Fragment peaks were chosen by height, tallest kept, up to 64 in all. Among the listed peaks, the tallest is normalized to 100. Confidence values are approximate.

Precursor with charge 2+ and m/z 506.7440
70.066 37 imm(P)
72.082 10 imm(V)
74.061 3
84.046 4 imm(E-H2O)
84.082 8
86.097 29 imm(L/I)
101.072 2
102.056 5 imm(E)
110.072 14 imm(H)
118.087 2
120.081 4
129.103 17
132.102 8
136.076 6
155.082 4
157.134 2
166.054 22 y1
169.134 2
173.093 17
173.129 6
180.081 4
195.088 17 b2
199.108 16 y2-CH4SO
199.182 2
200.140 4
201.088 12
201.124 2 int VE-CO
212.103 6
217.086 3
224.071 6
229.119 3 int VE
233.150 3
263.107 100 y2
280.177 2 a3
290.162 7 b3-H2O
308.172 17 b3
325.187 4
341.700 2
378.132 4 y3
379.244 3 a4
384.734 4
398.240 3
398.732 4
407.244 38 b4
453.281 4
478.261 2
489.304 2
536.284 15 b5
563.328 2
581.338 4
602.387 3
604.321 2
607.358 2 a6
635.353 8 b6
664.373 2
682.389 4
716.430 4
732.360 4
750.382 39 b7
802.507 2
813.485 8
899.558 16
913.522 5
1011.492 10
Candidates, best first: {"HGIVEVDPM[Oxidation]": "99%"}
Formula: C43H69N11O15S
Monoisotopic mass: 1011.4695 Da
Precursor mass error: +3.9 ppm
Explained intensity: 65%
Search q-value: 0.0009
From protein: Amyloid beta precursor like protein 2 (APLP2, Q06481)
Protein's organism: Homo sapiens
Residues whose order the peaks leave open: H1-G2
Probably mixed in: AEPNLKQTI (2+, m/z 507.29): y1 132.102, b2 201.088, y2 233.150, y4 489.304, y5 602.387, y6 716.430, y7 813.485

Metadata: The sample comes from Homo sapiens. The samples were not digested with a protease. Instrument | orbitrap.